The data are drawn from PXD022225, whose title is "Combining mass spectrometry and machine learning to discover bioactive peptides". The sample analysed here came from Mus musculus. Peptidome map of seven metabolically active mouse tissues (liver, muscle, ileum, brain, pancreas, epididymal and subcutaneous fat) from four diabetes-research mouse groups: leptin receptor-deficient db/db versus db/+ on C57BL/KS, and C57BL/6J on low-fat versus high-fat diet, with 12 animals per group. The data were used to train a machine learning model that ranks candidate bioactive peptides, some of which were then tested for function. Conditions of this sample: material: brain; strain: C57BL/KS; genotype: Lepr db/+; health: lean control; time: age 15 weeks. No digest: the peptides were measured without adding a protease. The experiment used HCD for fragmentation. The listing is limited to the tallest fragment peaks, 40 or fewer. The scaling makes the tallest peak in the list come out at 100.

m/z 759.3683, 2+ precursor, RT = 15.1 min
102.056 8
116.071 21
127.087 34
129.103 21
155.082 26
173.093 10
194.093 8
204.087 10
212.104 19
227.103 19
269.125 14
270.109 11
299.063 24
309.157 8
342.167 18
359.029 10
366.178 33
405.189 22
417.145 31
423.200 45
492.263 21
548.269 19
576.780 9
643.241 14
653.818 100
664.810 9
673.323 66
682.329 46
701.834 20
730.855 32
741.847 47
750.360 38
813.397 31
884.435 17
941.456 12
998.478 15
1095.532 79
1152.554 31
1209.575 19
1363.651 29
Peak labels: 116.071 y1 | 173.093 y2 | 813.397 y11 | 884.435 y12 | 941.456 y13 | 998.478 y14 | 1095.532 y15 | 548.269 y15^2+ | 1152.554 y16 | 576.780 y16^2+ | 1209.575 y17 | 653.818 y18^2+ | 1363.651 y19 | 682.329 y19^2+ | 730.855 y20^2+ | 155.082 b2 | 212.104 b3 | 309.157 b4 | 366.178 b5 | 423.200 b6 | 673.323 b19^2+ | 701.834 b20^2+ | 269.125 y4-H2O | 194.093 b3-H2O | 405.189 b6-H2O | 664.810 b19-NH3^2+ | 127.087 a2 | 750.360 parent-H2O^2+
Possible identities:
#1 GPGPGGPGGAGGARGGAGGGP: 99%
Molecular formula: C61H96N24O22
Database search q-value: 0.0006
Protein: Neurogranin (Nrgn, P60761)
Location: 55-75
Neutral mass: 1516.722 Da
Order taken from the database: G11-G19